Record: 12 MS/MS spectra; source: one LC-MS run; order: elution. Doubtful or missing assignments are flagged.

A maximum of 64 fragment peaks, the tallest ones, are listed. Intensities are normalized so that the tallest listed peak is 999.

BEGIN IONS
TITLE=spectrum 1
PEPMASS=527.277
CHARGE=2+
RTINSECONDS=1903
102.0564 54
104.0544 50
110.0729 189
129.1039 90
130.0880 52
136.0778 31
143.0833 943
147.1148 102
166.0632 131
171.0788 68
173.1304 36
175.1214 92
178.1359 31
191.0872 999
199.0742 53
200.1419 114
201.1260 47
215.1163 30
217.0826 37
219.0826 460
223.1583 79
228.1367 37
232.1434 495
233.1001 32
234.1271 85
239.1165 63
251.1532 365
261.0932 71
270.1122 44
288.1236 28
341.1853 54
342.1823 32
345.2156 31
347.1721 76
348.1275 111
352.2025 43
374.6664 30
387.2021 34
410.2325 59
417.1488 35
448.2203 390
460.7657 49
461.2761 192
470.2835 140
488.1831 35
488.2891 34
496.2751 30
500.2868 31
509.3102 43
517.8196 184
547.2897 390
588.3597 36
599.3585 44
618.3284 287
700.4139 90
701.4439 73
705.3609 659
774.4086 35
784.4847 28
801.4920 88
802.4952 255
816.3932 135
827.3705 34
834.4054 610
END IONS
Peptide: N(deam)THTVIPDR (prob. 45%)
Fragment assignments: H immonium (110.07), y1 (175.12), b2-18 (199.07), b2 (217.08), y3 (387.20), y7-18^2 (410.23), y4 (500.29), y5 (599.36), y6 (700.41)

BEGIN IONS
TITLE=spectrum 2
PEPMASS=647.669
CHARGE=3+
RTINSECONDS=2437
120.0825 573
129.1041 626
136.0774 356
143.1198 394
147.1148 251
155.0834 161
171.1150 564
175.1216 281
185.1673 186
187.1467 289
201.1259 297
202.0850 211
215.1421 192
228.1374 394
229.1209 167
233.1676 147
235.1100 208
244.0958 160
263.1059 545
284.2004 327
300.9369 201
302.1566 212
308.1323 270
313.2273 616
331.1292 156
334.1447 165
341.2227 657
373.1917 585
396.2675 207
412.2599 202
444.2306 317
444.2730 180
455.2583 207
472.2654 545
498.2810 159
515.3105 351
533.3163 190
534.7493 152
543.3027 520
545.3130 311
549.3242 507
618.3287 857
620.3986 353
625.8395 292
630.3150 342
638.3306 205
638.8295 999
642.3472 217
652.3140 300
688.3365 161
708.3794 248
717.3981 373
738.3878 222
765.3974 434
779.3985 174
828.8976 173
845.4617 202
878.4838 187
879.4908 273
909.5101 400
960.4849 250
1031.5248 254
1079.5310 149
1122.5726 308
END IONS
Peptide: VAIVEQM(ox)EDPAVAHGMVK at M+1 (prob. 75%)
Fragment assignments: y1-18 (129.10), a2 (143.12), y1 (147.11), b2 (171.12), b3 (284.20), y9^2 (455.26), y6 (642.35), y15^2 (828.90), y9 (909.51)

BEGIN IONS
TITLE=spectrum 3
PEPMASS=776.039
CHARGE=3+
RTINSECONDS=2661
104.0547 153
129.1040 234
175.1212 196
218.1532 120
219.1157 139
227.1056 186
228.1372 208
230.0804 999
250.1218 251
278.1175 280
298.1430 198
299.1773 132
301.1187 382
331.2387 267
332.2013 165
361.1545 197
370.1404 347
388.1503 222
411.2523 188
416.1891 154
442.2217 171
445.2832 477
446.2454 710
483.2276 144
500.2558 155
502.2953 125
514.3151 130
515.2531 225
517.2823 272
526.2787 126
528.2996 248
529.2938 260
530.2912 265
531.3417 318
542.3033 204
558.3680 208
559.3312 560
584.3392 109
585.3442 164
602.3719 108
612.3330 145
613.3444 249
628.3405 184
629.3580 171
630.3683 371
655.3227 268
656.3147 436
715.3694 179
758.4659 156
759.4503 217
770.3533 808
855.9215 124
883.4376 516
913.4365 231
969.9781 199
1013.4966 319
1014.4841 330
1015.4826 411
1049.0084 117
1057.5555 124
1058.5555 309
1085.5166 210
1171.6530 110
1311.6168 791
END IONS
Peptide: DNASIDGDKVPEAMIDEDVHR (prob. 99%)
PTMs: none
Share of listed intensity explained: 48%
Fragment assignments: M immonium (104.05), y1 (175.12), PE internal (227.11), b2 (230.08), PEA internal (298.14), b3 (301.12), b4-18 (370.14), b4 (388.15), y3 (411.25), y7^2 (442.22), b5-18 (483.23), y4 (526.28), y5 (655.32), y11^2 (656.31), y6 (770.35), y15^2 (855.92), y7 (883.44), y16^2 (913.44), y17^2 (969.98), y18^2 (1013.50), y8 (1014.48), b10 (1015.48), y19^2 (1049.01), y9 (1085.52), y11 (1311.62)

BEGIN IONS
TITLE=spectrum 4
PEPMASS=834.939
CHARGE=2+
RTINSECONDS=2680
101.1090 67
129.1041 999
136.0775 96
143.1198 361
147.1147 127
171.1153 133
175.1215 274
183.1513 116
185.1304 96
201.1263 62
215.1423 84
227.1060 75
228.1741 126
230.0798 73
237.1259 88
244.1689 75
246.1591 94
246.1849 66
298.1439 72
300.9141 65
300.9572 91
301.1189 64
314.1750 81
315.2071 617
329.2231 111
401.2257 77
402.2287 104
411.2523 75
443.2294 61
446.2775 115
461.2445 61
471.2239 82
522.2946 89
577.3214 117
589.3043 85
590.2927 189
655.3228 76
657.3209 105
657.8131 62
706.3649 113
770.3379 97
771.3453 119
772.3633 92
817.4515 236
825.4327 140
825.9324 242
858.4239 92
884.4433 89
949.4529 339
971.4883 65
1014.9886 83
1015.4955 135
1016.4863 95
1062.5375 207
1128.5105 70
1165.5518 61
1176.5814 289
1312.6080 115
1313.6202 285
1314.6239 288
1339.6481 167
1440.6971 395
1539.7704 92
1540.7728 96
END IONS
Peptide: KVTYNLDQEMSLAR at M+1 (prob. 99%)
PTMs: none
Share of listed intensity explained: 35%
Fragment assignments: a1 (101.11), Y immonium (136.08), y1 (175.12), b2 (228.17), y2 (246.16), b3 (329.22), y4 (446.28), NLDQ internal (471.22), y5 (577.32), b5-17 (589.30), b11^2 (655.32), y6 (706.36), parent-18^2 (825.43), parent-18^2+i (825.93), y8 (949.45), y9 (1062.54), y10 (1176.58), y11 (1339.65), y12 (1440.70), y13 (1539.77), y13+i (1540.77)

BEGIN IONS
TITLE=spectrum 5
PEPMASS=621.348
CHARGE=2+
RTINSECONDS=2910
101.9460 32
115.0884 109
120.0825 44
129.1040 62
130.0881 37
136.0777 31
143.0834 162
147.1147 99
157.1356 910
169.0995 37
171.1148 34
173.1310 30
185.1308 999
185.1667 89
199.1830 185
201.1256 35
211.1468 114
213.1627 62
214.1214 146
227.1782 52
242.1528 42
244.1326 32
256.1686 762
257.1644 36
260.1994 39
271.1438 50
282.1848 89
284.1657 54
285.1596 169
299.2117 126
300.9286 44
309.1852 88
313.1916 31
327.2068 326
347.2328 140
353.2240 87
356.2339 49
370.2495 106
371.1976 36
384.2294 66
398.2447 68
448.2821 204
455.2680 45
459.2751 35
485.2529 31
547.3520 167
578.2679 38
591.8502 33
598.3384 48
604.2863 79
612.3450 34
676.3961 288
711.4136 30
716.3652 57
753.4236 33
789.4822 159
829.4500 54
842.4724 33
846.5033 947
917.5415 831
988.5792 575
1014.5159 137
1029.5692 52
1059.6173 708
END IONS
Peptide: LLGDMLLNSHK at M+1 (prob. 85%)
PTMs: none
Share of listed intensity explained: 7%
Fragment assignments: y1-18 (129.10), y1-17 (130.09), y1 (147.11), a2 (199.18), b2 (227.18), y4 (485.25), y5 (598.34), y7 (842.47), y9 (1014.52)

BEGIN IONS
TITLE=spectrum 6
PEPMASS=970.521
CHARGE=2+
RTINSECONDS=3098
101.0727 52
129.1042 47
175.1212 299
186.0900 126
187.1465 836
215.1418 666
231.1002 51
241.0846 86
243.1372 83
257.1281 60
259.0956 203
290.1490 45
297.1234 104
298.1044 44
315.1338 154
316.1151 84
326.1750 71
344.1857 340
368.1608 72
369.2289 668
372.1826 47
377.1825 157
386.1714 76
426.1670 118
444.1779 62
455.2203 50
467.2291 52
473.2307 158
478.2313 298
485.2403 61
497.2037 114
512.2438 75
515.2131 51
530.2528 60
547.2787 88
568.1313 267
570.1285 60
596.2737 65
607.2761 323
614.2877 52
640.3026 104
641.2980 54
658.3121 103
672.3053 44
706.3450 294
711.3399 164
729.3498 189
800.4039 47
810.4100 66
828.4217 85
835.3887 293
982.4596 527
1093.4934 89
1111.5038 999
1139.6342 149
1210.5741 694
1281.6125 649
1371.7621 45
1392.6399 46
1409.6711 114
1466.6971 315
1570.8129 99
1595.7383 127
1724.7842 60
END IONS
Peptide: WAEDGLKPNVVFVDPPR at M+1 (prob. 50%)
Fragment assignments: y1 (175.12), y3 (369.23), y4-17 (467.23), b10-17^2 (547.28), b6 (672.31), b7 (800.40), y10 (1139.63), b14 (1570.81)

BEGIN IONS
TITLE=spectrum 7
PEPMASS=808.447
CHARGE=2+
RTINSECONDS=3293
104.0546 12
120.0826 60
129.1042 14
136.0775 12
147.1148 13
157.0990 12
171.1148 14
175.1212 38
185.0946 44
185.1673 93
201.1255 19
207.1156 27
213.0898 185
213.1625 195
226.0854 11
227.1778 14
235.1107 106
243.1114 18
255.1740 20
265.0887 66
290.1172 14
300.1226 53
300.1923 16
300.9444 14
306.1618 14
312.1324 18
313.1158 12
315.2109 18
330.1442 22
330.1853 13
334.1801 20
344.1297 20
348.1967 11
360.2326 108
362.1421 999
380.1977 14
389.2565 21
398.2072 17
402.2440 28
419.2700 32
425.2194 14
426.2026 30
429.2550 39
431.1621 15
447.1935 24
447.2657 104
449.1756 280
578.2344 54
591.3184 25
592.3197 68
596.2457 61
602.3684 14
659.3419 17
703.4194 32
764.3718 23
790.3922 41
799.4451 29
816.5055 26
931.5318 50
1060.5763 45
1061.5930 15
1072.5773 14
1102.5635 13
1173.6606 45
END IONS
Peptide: QNSILEN(deam)ITSVQLR (prob. 90%)
PTMs: deamidation on N7
Share of listed intensity explained: 12%
Fragment assignments: y1 (175.12), b2-17 (226.09), b2 (243.11), b3-18 (312.13), b3-17 (313.12), b3 (330.14), b4-18 (425.22), b4-17 (426.20), y5 (602.37), y6 (703.42), parent-18^2 (799.45), y7 (816.51), y8 (931.53), y9 (1060.58), y10 (1173.66)

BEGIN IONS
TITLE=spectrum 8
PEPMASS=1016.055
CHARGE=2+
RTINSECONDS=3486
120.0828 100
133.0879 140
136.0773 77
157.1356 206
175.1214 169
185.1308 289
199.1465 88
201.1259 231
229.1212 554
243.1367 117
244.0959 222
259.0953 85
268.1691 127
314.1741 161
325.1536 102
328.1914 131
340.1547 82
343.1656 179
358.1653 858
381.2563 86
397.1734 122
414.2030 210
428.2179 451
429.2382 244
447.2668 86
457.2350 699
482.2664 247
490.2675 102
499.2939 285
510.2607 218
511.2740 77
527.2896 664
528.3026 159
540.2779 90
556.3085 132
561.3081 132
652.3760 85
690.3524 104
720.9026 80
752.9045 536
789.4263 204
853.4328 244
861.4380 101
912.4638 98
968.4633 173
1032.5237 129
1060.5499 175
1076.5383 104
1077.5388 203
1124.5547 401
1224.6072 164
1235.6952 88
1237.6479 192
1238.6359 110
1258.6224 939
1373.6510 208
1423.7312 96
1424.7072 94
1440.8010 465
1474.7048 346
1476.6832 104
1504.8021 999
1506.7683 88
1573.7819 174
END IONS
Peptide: AIENVPGLLGVDGGFM(ox)ANIK (prob. 90%)
PTMs: oxidation on M16
Share of listed intensity explained: 42%
Fragment assignments: F immonium (120.08), a2 (157.14), b2 (185.13), PGL internal (268.17), b3 (314.17), ENV-18 internal (325.15), ENV internal (343.17), PGLL internal (381.26), b4 (428.22), a5 (499.29), b5-17 (510.26), b5 (527.29), y15-64^2 (720.90), y15^2 (752.90), y8 (853.43), y9 (968.46), y11-64 (1060.55), y11 (1124.55), y12 (1237.65), y15-64 (1440.80), y15 (1504.80)

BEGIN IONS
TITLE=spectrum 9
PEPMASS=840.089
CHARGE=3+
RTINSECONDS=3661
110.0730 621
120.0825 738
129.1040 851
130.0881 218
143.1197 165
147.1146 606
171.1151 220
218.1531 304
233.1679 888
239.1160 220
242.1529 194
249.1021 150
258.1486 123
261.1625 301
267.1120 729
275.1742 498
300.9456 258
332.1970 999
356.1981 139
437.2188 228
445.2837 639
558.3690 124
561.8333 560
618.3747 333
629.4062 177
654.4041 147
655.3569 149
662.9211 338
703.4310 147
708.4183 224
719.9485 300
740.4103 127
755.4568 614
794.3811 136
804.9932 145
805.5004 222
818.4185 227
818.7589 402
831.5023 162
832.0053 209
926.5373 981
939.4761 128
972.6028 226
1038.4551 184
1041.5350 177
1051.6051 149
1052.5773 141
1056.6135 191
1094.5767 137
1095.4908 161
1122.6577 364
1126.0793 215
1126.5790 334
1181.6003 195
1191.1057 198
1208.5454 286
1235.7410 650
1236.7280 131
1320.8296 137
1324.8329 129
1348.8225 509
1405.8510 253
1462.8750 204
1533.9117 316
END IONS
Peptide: HEGILEDEDGIKELFM(ox)ELQQK at M+1 (prob. 90%)
PTMs: oxidation on M16
Share of listed intensity explained: 38%
Fragment assignments: H immonium (110.07), F immonium (120.08), y1-18 (129.10), y1-17 (130.09), y1 (147.11), a2 (239.12), b2-18 (249.10), y2-17 (258.15), b2 (267.11), y2 (275.17), b4 (437.22), y10^2 (655.36), y12^2 (740.41), b7 (794.38), parent-64^3 (818.42), parent-64^3+i (818.76), y7 (939.48), b9 (1038.46), y8 (1052.58), b10 (1095.49), y19^2 (1126.08), y19^2+i (1126.58), y9 (1181.60), b11 (1208.55)

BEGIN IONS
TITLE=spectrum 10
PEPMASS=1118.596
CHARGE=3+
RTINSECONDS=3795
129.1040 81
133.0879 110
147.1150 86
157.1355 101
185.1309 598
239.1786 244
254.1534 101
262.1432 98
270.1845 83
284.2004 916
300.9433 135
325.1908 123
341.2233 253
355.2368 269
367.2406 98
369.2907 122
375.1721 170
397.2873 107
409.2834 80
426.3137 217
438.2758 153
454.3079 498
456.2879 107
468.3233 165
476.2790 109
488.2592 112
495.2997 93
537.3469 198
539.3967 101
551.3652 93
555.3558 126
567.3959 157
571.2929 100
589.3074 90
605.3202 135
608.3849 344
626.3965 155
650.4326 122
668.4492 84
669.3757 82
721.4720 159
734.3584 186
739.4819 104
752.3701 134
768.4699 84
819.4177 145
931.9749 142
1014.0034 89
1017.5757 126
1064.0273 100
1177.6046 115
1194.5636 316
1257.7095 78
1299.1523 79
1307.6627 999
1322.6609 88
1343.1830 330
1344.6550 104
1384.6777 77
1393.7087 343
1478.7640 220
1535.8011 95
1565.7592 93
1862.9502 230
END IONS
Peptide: IAVLGLTAPYNLTYPSLGWKPYDVDETIDK at M+1 (prob. 99%)
PTMs: none
Share of listed intensity explained: 69%
Fragment assignments: y1-18 (129.10), y1 (147.12), a2 (157.14), b2 (185.13), y2 (262.14), VLG internal (270.18), b3 (284.20), AVLG internal (341.22), a4 (369.29), PYN internal (375.17), b4 (397.29), a5 (426.31), b5 (454.31), y4 (476.28), PYNL internal (488.26), a6 (539.40), b6 (567.40), PYNLT internal (589.31), y5 (605.32), b7-18 (650.43), b7 (668.45), b8-18 (721.47), b8 (739.48), PYNLTY internal (752.37), y7 (819.42), y16^2 (931.97), y18^2 (1064.03), y20^2 (1177.60), y10 (1194.56), y22-17^2 (1299.15), y22^2 (1307.66), y11 (1322.66), y23^2 (1343.18), y24-18^2 (1384.68), y24^2 (1393.71), y26^2 (1478.76), y13 (1565.76), y16 (1862.95)

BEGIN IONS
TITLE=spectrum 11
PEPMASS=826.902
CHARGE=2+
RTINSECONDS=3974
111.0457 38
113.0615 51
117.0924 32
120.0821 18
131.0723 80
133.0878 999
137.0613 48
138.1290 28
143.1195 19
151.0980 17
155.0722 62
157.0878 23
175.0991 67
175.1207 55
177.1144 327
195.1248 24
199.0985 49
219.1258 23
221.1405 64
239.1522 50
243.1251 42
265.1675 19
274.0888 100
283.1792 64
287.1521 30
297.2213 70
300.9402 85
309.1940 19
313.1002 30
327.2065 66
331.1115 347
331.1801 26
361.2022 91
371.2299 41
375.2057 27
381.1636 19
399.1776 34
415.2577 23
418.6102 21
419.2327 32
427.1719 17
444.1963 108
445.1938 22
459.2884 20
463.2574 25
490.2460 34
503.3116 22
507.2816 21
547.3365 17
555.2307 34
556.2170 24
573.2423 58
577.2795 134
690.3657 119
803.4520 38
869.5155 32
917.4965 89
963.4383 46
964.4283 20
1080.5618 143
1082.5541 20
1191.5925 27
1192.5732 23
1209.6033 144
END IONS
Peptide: (fo)-MNGLEYNIISEWR (prob. 80%)
Fragment assignments: y1 (175.12), b2 (274.09), b3-18 (313.10), b3 (331.11), y2 (361.20), b4-17 (427.17), b4 (444.20), y3 (490.25), b5-18 (555.23), b5-17 (556.22), b5 (573.24), y4 (577.28), y5 (690.37), y6 (803.45), y7 (917.50), b8 (963.44), y8 (1080.56), y9-18 (1191.59), y9-17 (1192.57), y9 (1209.60)

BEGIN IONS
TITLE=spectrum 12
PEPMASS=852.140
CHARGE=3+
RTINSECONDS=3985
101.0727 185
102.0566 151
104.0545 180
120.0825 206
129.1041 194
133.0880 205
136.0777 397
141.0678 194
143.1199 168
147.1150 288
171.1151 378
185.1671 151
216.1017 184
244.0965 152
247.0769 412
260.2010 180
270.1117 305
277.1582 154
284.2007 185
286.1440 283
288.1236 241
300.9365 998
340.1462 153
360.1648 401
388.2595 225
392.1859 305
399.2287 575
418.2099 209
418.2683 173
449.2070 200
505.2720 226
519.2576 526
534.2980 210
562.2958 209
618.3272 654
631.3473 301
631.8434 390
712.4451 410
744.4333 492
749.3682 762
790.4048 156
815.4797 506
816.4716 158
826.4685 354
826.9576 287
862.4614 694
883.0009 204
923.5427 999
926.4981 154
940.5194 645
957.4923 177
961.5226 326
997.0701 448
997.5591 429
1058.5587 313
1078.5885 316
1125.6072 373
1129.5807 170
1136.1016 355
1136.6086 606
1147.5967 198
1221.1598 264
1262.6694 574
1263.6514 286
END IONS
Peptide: LGLDYLDLYLIHW(ox)PNPAGVQIK (prob. 90%)
PTMs: oxidation on W13
Share of listed intensity explained: 50%
Fragment assignments: Q immonium (101.07), y1-18 (129.10), Y immonium (136.08), a2 (143.12), y1 (147.12), b2 (171.12), y2 (260.20), b3 (284.20), GLD internal (286.14), y3 (388.26), LDY internal (392.19), b4 (399.23), GLDY internal (449.21), LDYL internal (505.27), a5 (534.30), b5 (562.30), y11^2 (631.84), y7 (712.45), b7 (790.40), y14^2 (826.47), y15^2 (883.00), y9 (923.54), y16^2 (940.52), b16-18^2 (961.52), y17^2 (997.07), y18^2 (1078.59), y10 (1125.61), y19^2 (1136.10), y19^2+i (1136.61), y21^2 (1221.16), y11 (1262.67)

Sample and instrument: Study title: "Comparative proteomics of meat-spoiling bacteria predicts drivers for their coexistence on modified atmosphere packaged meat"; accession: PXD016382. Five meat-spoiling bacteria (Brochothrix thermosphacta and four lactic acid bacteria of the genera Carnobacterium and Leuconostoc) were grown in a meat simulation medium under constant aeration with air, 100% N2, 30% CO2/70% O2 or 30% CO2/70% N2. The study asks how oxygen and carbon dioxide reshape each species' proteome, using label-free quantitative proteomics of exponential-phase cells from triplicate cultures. Experimental condition: material: bacterial cells; medium: meat simulation medium; time: exponential growth phase. The enzyme used for digestion was trypsin. Tandem mass spectra were obtained on Q Exactive HF-X by means of HCD fragmentation.